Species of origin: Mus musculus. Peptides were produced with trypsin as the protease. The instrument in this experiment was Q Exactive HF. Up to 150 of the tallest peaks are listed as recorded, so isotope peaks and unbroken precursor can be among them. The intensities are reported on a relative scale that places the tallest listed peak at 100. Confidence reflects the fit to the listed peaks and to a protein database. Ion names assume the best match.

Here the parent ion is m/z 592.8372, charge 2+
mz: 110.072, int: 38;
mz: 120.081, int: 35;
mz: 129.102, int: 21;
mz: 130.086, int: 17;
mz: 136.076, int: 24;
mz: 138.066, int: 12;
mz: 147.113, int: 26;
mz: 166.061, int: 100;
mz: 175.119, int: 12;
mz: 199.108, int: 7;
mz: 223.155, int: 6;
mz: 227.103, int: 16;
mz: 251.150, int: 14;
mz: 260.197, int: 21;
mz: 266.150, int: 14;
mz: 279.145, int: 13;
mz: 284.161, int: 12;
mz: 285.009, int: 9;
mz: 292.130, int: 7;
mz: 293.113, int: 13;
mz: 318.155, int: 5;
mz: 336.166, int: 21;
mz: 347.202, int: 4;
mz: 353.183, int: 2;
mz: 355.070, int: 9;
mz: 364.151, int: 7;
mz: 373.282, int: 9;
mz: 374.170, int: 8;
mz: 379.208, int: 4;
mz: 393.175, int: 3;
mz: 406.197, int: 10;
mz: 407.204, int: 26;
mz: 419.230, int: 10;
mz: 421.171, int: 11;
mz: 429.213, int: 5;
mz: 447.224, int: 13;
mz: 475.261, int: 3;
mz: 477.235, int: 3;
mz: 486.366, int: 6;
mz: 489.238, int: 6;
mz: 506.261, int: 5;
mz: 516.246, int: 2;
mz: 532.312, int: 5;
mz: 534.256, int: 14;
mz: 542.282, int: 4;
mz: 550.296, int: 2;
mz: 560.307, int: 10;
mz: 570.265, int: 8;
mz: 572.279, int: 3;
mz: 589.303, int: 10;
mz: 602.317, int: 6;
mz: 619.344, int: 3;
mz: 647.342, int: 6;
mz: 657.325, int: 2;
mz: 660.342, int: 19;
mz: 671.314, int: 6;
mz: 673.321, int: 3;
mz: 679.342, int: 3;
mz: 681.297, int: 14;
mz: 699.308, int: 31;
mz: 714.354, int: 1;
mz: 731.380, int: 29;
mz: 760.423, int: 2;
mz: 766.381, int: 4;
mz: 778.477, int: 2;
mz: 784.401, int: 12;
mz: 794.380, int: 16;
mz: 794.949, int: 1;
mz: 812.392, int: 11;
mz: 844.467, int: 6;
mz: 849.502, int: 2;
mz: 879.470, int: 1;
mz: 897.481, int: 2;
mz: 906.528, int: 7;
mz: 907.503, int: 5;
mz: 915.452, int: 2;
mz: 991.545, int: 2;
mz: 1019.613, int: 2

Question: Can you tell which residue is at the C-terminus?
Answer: Lysine [K].

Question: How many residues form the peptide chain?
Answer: The peptide is 10 residues long.

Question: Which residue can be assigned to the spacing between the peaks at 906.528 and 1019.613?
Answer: Gap 113.085: leucine or isoleucine (L/I), residue mass 113.084.

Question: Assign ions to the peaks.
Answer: 147.113 (y(1)) | 260.197 (y(2)) | 373.282 (y(3)) | 486.366 (y(4)) | 778.477 (y(6)) | 849.502 (y(7)) | 906.528 (y(8)) | 1019.613 (y(9)) | 166.061 (b(1)) | 279.145 (b(2)) | 336.166 (b(3)) | 407.204 (b(4)) | 570.265 (b(5)) | 699.308 (b(6)) | 812.392 (b(7)) | 129.102 (y(1)-H2O) | 130.086 (y(1)-NH3) | 318.155 (b(3)-H2O) | 681.297 (b(6)-H2O) | 794.380 (b(7)-H2O) | 138.066 (a(1)) | 251.150 (a(2)) | 379.208 (a(4)) | 671.314 (a(6)) | 784.401 (a(7)) | 292.130 (internal GAY) | 293.113 (internal YE) | 364.151 (internal AYE) | 406.197 (internal YEL) | 421.171 (internal GAYE) | 477.235 (internal AYEL) | 110.072 (H immonium) | 136.076 (Y immonium)

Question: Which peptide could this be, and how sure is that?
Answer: [Formyl]-HLGAYELLLK [high, 90%]

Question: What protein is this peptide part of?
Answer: Inter-alpha-trypsin inhibitor heavy chain H4 (ITIH4, Q3T052, Bos taurus), residues 154 to 163.

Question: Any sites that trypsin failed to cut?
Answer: No, none.

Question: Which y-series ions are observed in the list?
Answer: y1, y2, y3, y4, y6, y7, y8 and y9.

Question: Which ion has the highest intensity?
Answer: m/z 166.061 = b(1); the first residue (H), charge 1+.